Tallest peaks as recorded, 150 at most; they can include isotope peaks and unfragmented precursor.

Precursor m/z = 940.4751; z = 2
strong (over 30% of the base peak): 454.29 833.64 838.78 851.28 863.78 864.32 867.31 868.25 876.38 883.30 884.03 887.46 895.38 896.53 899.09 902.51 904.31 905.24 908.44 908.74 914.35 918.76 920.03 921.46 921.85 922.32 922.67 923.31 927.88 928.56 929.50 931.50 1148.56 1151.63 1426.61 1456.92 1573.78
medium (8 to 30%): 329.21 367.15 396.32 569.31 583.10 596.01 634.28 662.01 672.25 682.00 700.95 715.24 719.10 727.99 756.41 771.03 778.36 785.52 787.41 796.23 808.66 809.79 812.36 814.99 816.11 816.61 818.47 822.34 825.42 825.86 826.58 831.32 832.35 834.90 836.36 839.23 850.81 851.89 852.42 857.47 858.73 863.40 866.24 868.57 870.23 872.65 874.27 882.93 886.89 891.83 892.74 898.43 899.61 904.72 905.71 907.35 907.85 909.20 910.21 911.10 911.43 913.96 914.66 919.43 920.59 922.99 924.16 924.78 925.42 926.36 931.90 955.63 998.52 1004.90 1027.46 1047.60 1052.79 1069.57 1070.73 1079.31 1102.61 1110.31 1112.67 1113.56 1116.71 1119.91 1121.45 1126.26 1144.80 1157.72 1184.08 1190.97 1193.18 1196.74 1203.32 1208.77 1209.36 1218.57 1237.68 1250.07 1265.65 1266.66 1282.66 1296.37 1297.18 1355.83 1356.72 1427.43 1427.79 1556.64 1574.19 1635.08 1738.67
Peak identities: 396.32 [a5] | 454.29 [y3] | 672.25 [b7] | 863.78 [y15^2] | 931.50 [prec-H2O^2] | 1151.63 [y9] | 1196.74 [b12] | 1208.77 [y10] | 1355.83 [y11] | 1426.61 [b14] | 1427.43 [b14 13C] | 1456.92 [y12] | 1573.78 [b15]
Top candidate: GPGLVTFGPDRVTEFC[Carbamidomethyl]K (98%)
PTMs: carbamidomethylation on C16 | Chemical formula: C84H130N22O25S | Monoisotopic mass: 1878.9298 Da | Matched intensity: 11% | Bonds covered: 8 of 16 | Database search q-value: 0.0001

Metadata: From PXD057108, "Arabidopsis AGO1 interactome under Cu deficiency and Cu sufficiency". Organism: Arabidopsis thaliana. Cleaved with trypsin. These are CID spectra acquired on Orbitrap Fusion. Expect fragment mass errors of up to 0.5 m/z.